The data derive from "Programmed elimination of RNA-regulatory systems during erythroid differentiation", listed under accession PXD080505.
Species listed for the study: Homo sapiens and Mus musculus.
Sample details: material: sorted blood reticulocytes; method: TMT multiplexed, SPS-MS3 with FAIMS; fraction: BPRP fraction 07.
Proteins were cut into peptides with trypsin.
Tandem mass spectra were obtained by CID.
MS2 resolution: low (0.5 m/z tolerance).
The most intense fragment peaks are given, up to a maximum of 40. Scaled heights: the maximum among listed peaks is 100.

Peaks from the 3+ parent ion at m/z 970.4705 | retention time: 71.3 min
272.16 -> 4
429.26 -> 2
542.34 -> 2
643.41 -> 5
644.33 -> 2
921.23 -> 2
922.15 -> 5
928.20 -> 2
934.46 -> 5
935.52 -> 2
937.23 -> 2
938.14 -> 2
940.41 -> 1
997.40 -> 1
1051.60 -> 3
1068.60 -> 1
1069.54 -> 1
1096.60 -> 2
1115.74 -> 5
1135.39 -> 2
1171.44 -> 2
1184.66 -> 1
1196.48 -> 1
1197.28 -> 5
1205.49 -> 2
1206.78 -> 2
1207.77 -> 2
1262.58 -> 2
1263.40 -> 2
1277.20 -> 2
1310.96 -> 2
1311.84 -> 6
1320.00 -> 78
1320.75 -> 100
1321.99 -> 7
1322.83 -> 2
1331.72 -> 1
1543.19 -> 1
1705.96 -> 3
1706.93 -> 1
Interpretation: [+229.1629]-QALTPEQVSFC[+57.0215]TIHMQQYMDPR
Estimated confidence: confident, 99%
Calculated monoisotopic mass: 2908.3873 Da
Explained intensity: 36%
Bonds covered: 7 of 21
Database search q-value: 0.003
From protein: Spectrin alpha chain, erythrocytic 1 (Spta1, P08032)
Residues: 2374-2395
Protein's organism: Mus musculus
Precursor neutral mass: 2908.390 Da
Order taken from the database: Q1-A2, P5-V8, S9-I13, H14-M19, P21-R22
What each peak is:
y2: 272.16
b2: 429.26
b3: 542.34
b4: 643.41
b4 isotope: 644.33
b8: 1096.60
y9: 1205.49
b19^2: 1262.58
b20^2: 1320.00